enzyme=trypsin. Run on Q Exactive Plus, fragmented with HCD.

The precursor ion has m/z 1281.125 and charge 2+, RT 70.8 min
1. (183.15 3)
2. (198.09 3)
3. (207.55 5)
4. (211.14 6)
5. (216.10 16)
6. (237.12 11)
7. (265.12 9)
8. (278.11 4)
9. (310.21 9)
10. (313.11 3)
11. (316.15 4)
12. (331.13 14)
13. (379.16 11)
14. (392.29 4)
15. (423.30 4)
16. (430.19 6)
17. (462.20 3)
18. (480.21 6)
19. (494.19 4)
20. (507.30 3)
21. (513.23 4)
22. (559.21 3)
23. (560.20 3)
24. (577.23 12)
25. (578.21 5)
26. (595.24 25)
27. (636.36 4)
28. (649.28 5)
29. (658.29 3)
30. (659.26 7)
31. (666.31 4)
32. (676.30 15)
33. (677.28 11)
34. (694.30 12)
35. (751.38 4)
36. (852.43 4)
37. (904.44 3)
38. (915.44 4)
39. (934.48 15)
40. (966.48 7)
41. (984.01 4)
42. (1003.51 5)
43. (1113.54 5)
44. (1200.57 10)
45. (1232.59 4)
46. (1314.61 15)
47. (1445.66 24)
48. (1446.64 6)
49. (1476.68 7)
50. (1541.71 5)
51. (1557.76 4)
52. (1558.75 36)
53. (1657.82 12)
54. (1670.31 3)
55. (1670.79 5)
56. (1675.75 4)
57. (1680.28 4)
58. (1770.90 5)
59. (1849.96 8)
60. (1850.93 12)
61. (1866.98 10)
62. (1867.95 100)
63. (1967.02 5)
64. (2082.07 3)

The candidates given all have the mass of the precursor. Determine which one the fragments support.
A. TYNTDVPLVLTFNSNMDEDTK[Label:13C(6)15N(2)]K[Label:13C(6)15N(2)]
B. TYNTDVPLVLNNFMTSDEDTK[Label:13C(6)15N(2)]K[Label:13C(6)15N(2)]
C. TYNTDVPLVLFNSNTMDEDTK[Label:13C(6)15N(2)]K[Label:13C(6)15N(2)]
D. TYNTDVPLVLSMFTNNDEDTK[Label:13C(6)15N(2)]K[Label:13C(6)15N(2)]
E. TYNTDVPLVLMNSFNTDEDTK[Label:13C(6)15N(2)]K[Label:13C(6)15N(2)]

Choice E (TYNTDVPLVLMNSFNTDEDTK[Label:13C(6)15N(2)]K[Label:13C(6)15N(2)]).

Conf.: very high
Peak labels: {"y3": 392.29, "y4": 507.30, "y5": 636.36, "y6": 751.38, "y7": 852.43, "y8": 966.48, "y9": 1113.54, "y10": 1200.57, "y11": 1314.61, "y12": 1445.66, "y13": 1558.75, "y14": 1657.82, "y15": 1770.90, "y16": 1867.95, "y16++": 934.48, "y17": 1967.02, "y17++": 984.01, "y18": 2082.07, "b2": 265.12, "b3": 379.16, "b4": 480.21, "b5": 595.24, "b6": 694.30, "b8": 904.44, "b9": 1003.51, "y13-NH3": 1541.71, "y16-H2O": 1849.96, "y16-NH3": 1850.93, "b4-H2O": 462.20, "b5-H2O": 577.23, "b5-NH3": 578.21, "b6-H2O": 676.30, "b6-NH3": 677.28, "a2": 237.12, "a6": 666.31, "internal PL-CO": 183.15, "internal NT-H2O": 198.09, "internal PL": 211.14, "internal NT": 216.10, "internal YN": 278.11, "internal VPL": 310.21, "internal NTD-H2O": 313.11, "internal TDV": 316.15, "internal NTD": 331.13, "internal PLVL": 423.30, "internal NTDV": 430.19, "internal YNTD": 494.19}